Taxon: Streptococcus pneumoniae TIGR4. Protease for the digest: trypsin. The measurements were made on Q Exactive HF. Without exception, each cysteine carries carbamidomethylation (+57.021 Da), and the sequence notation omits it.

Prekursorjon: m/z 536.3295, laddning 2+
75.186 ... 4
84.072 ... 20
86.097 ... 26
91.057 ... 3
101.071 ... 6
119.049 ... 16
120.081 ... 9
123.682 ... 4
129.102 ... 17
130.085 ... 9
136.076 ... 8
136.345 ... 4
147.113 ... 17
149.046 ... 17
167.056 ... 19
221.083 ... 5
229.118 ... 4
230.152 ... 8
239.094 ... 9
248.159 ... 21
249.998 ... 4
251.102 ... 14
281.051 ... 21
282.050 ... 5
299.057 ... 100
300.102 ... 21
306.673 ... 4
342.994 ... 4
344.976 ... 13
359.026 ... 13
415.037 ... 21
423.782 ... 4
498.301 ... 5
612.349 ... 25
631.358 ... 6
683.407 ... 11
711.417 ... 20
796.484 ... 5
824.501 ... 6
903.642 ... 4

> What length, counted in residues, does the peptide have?
The peptide has 9 residues.

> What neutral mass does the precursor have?
1070.644 Da. Working: subtract the proton mass 1.00728 from the m/z, then multiply by 2.

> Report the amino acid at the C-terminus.
K (lysine).

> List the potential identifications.
REIVNVLTK
Conf.: 99%
Lower-ranked matches: none

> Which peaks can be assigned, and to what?
86.097 imm(L/I), 129.102 y1-H2O, 130.085 y1-NH3, 147.113 y1, 230.152 y2-H2O, 248.159 y2, 498.301 b4, 612.349 b5, 711.417 b6, 824.501 b7

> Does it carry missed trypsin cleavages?
1 missed: after R1.

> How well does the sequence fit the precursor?
Calculation gives m/z 536.3297, hence an error of -0.3 ppm.

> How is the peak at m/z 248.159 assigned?
At m/z 248.159 the ion is y2, which denotes the last 2 residues (TK), charge 1+.

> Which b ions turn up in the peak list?
b4, b5, b6 and b7.